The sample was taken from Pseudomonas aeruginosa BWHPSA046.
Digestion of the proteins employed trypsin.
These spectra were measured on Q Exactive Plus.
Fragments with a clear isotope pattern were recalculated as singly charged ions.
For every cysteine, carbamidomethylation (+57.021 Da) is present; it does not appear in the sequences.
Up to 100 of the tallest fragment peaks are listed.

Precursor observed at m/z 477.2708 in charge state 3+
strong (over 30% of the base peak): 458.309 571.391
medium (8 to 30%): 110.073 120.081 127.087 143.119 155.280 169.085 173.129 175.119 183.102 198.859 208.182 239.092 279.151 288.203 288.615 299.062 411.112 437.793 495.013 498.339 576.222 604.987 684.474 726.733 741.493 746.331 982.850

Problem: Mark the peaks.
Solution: Imm-H 110.073 | y1 175.119 | y2 288.203 | b4(2+) 288.615 | y4 458.309 | y5 571.391 | b4 576.222 | y6 684.474 | y7 741.493 | b6 746.331

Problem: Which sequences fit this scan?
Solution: HM[+15.9949]YQIGLLGLIR (99%)

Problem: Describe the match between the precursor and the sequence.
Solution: The error is -0.4 ppm relative to the theoretical m/z of 477.2710.